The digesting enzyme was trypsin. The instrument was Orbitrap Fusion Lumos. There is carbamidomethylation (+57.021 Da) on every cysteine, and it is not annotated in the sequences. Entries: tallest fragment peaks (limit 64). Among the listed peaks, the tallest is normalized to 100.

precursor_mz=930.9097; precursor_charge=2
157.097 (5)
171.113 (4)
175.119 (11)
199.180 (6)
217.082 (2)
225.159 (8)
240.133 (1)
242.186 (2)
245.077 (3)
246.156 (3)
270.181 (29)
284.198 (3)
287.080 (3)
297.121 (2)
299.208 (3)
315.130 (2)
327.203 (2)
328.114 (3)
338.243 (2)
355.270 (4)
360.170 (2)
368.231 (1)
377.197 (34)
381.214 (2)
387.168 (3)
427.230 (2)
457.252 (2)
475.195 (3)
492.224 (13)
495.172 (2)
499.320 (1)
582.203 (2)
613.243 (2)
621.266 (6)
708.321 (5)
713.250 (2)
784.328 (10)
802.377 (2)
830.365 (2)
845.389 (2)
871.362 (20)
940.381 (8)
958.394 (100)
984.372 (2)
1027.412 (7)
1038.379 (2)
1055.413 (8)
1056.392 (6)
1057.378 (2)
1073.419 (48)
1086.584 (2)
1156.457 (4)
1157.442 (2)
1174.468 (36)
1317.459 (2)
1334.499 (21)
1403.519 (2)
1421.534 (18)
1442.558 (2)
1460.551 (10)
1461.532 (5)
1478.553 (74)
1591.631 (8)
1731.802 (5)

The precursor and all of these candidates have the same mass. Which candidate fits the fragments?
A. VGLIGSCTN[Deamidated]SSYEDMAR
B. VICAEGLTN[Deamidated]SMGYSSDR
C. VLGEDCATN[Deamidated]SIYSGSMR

Choice A, VGLIGSCTN[Deamidated]SSYEDMAR.

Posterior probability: 99%
Assigned peaks:
| m/z | ion |
|---|---|
| 157.097 | b2 |
| 171.113 | GL internal |
| 175.119 | y1 |
| 217.082 | TN[Deamidated] internal |
| 242.186 | a3 |
| 245.077 | ED internal |
| 246.156 | y2 |
| 270.181 | b3 |
| 284.198 | GLI internal |
| 360.170 | y3-NH3 |
| 377.197 | y3 |
| 475.195 | y4-NH3 |
| 492.224 | y4 |
| 495.172 | SYED internal |
| 621.266 | y5 |
| 784.328 | y6 |
| 871.362 | y7 |
| 940.381 | y8-H2O |
| 958.394 | y8 |
| 1055.413 | y9-H2O |
| 1056.392 | y9-NH3 |
| 1073.419 | y9 |
| 1156.457 | y10-H2O |
| 1157.442 | y10-NH3 |
| 1174.468 | y10 |
| 1334.499 | y11 |
| 1403.519 | y12-H2O |
| 1421.534 | y12 |
| 1460.551 | y13-H2O |
| 1461.532 | y13-NH3 |
| 1478.553 | y13 |
| 1591.631 | y14 |